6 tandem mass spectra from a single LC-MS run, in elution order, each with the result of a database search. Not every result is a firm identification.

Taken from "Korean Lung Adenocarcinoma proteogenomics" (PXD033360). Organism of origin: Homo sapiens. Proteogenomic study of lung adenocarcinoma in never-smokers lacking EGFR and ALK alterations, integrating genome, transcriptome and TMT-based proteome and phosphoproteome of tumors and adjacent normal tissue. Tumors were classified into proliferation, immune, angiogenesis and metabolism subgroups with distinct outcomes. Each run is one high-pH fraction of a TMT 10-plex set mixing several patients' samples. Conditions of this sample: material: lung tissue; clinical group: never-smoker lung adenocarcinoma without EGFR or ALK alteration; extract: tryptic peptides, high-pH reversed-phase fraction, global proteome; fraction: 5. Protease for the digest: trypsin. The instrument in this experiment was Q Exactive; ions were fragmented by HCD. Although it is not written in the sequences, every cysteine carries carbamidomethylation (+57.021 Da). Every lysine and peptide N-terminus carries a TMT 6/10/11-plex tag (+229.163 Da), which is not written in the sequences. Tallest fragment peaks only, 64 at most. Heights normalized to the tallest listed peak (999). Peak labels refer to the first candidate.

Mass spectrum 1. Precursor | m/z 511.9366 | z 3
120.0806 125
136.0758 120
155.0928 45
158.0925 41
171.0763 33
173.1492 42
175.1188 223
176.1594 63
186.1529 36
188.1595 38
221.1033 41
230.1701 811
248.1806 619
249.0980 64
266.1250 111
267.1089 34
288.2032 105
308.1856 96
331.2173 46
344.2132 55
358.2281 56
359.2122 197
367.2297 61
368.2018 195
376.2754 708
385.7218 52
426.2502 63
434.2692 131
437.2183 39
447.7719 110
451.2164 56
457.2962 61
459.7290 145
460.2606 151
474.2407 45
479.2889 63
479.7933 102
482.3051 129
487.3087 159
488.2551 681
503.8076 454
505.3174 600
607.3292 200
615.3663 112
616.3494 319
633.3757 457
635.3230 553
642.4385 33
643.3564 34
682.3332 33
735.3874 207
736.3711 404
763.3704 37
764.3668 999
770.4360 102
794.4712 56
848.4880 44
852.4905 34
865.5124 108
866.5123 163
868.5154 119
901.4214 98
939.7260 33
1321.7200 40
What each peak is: 376.2754 (y1), 505.3174 (y2), 633.3757 (y3), 770.4360 (y4), 385.7218 (y4++), 359.2122 (b1), 488.2551 (b2), 635.3230 (b3), 764.3668 (b4), 901.4214 (b5), 451.2164 (b5++), 487.3087 (y2-H2O), 615.3663 (y3-H2O), 616.3494 (y3-NH3), 331.2173 (a1), 460.2606 (a2), 607.3292 (a3), 736.3711 (a4), 249.0980 (int(EH-H2O)), 266.1250 (int(HQ)), 267.1089 (int(EH)), 120.0806 (Imm-F), 230.1701 (whole tag)
Proposed peptide: EEFEHQQ[Deamidated]K (very high)
Calculated monoisotopic mass: 1532.7877 Da
Explained intensity: 63%
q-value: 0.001
Protein match: Heat shock cognate 71 kDa protein (HSPA8, P11142)
Taxon: Homo sapiens
Neutral mass: 1532.788 Da
Order not fixed by the main ion series: none

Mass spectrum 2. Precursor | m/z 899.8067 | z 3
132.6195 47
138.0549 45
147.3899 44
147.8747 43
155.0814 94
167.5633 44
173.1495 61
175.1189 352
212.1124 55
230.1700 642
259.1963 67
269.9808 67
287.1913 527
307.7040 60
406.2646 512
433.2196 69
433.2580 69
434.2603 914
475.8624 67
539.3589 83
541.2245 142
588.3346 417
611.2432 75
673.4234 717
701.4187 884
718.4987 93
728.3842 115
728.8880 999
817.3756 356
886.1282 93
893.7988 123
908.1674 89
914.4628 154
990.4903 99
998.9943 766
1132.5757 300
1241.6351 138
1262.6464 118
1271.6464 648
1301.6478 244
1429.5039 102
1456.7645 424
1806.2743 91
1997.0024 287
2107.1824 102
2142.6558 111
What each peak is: 175.1189 (y1), 817.3756 (y9), 1456.7645 (y13), 728.8880 (y13++), 1997.0024 (y19), 998.9943 (y19++), 1132.5757 (y22++), 287.1913 (b1), 434.2603 (b2), 588.3346 (b4), 701.4187 (b5), 1241.6351 (b11), 990.4903 (y19-NH3++), 259.1963 (a1), 406.2646 (a2), 673.4234 (a5), 893.7988 (precursor-H2O+++), 155.0814 (int(PG)), 541.2245 (int(P[Oxidation]GPSGE)), 230.1700 (whole tag)
Proposed peptide: GFPGLP[Oxidation]GPSGEPGKQGPSGASGER (very low)
Neutral mass: 2696.398 Da

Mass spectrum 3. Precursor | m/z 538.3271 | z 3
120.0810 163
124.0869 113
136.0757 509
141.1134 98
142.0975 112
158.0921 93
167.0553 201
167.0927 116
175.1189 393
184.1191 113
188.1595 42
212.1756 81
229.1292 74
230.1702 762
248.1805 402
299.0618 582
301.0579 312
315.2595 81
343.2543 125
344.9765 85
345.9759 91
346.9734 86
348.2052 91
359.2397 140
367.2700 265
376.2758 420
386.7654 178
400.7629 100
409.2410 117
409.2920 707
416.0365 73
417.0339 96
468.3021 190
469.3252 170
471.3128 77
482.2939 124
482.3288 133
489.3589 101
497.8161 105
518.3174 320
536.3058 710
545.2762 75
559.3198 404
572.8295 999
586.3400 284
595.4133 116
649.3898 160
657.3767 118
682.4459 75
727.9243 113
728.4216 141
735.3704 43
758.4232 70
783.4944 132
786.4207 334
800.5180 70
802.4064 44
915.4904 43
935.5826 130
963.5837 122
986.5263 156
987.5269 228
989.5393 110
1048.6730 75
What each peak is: 376.2758 (y1), 536.3058 (y2), 649.3898 (y3), 800.5180 (b5), 400.7629 (b5++), 963.5837 (b6), 482.2939 (b6++), 482.3288 (b2-NH3), 595.4133 (b3-NH3), 682.4459 (b4-NH3), 783.4944 (b5-NH3), 935.5826 (a6), 136.0757 (Imm-Y), 230.1702 (whole tag)
Proposed peptide: RLLSTYICK picked at isotope +1 (high)
Calculated monoisotopic mass: 1610.9584 Da
Explained intensity: 28%
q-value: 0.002
Protein match: Exocyst complex component 7 (EXOC7, Q9UPT5)
Taxon: Homo sapiens
Neutral mass: 1611.959 Da (M+1 peak)
Order not fixed by the main ion series: R1-T5

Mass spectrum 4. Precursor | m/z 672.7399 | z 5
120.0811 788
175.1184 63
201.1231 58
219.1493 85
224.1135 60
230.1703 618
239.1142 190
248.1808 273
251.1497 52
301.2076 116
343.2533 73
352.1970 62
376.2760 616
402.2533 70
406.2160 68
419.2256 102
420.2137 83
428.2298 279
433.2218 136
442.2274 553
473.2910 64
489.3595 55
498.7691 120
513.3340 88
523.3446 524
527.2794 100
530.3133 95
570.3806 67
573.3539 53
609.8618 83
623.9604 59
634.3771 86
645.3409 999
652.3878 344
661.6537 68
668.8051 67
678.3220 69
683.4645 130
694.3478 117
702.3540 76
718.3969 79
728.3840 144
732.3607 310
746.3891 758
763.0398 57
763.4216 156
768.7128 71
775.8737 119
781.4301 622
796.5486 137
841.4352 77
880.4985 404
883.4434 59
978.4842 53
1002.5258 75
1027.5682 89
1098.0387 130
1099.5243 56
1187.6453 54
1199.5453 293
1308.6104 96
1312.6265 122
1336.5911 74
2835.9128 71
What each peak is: 376.2760 (y1), 523.3446 (y2), 652.3878 (y3), 781.4301 (y4), 880.4985 (y5), 1027.5682 (y6), 301.2076 (b1), 402.2533 (b2), 473.2910 (b3), 530.3133 (b4), 645.3409 (b5), 746.3891 (b6), 883.4434 (b7), 442.2274 (b7++), 498.7691 (b8++), 527.2794 (b9++), 623.9604 (b16+++), 661.6537 (b17+++), 634.3771 (y3-H2O), 763.4216 (y4-H2O), 728.3840 (b6-H2O), 433.2218 (b7-H2O++), 718.3969 (a6), 239.1142 (int(TH)), 251.1497 (int(HL)), 352.1970 (int(THL)), 120.0811 (Imm-F), 230.1703 (whole tag)
Proposed peptide: ATAGDTHLGGEDFDN[Ammonia-loss]RLVNHFVEEFK (very low) or ATAGDTHLGGEDFDNRLVN[Ammonia-loss]HFVEEFK (very low)
Positional isomers that this scan does not fully resolve.
Neutral mass: 3358.663 Da

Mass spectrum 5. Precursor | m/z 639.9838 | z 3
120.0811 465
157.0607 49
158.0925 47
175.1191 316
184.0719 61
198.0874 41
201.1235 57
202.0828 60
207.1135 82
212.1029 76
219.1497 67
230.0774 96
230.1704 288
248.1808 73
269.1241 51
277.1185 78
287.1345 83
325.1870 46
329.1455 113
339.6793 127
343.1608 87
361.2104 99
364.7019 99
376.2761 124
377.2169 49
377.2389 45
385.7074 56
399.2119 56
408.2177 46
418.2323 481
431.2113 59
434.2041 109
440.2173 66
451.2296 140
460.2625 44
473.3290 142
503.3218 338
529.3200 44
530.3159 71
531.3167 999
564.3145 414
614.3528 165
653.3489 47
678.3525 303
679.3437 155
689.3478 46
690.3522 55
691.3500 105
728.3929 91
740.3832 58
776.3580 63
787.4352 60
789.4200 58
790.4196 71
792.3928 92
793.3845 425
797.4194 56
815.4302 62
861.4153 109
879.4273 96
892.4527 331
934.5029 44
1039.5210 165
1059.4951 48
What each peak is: 175.1191 (y1), 451.2296 (y3), 564.3145 (y4), 679.3437 (y5), 793.3845 (y6), 892.4527 (y7), 1039.5210 (y8), 361.2104 (b1), 418.2323 (b2), 531.3167 (b3), 678.3525 (b4), 792.3928 (b5), 879.4273 (b6), 158.0925 (y1-NH3), 287.1345 (y2-NH3), 434.2041 (y3-NH3), 776.3580 (y6-NH3), 614.3528 (b4-CH4SO), 728.3929 (b5-CH4SO), 815.4302 (b6-CH4SO), 861.4153 (b6-H2O), 503.3218 (a3), 184.0719 (int(NS-H2O)), 202.0828 (int(NS)), 230.0774 (int(ND)), 277.1185 (int(FE)), 329.1455 (int(VND)), 343.1608 (int(NDI)), 120.0811 (Imm-F), 230.1704 (whole tag)
Proposed peptide: MGIM[Oxidation]NSFVNDIFER (very high)
Calculated monoisotopic mass: 1916.9327 Da
Explained intensity: 74%
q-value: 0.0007
Neutral mass: 1916.930 Da
Order not fixed by the main ion series: F12-E13

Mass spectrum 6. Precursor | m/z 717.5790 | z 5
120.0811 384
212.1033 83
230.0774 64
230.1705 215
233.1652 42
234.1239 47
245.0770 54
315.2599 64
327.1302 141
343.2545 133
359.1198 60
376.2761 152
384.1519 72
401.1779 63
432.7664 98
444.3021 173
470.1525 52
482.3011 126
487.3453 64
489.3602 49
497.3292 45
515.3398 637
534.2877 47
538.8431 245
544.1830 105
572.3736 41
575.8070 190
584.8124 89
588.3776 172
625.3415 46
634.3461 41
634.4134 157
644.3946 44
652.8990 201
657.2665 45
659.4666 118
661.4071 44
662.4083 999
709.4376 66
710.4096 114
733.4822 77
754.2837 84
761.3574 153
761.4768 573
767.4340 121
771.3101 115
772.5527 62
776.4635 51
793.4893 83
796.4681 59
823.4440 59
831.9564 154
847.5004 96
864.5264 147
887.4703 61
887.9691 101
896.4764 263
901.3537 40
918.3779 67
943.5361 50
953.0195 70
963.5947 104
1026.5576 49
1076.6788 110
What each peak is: 376.2761 (y1), 793.4893 (y5), 864.5264 (y6), 432.7664 (y6++), 963.5947 (y7), 482.3011 (y7++), 1076.6788 (y8), 538.8431 (y8++), 588.3776 (y9++), 652.8990 (y10++), 710.4096 (y11++), 767.4340 (y12++), 831.9564 (y13++), 896.4764 (y14++), 953.0195 (y15++), 1026.5576 (y16++), 343.2545 (b1), 444.3021 (b2), 515.3398 (b3), 662.4083 (b4), 761.4768 (b5), 572.3736 (y3-NH3), 776.4635 (y5-NH3), 847.5004 (y6-NH3), 823.4440 (y13-NH3++), 887.4703 (y14-H2O++), 887.9691 (y14-NH3++), 497.3292 (b3-H2O), 644.3946 (b4-H2O), 315.2599 (a1), 487.3453 (a3), 634.4134 (a4), 733.4822 (a5), 212.1033 (int(PN)), 230.0774 (int(ND)), 245.0770 (int(DE)), 327.1302 (int(PND)), 359.1198 (int(END)), 384.1519 (int(PNDG)), 544.1830 (int(PNDGC)), 657.2665 (int(PNDGCL)), 120.0811 (Imm-F), 230.1705 (whole tag)
Proposed peptide: ITAFVPNDGCLNFIEENDEVLVAGFGRK picked at isotope +1 (high)
Calculated monoisotopic mass: 3581.8594 Da
Explained intensity: 82%
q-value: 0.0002
Protein match: Small ribosomal subunit protein uS12 (RPS23, P62266)
Taxon: Homo sapiens
Neutral mass: 3582.859 Da (M+1 peak)
Order not fixed by the main ion series: P6-N12, G24-R27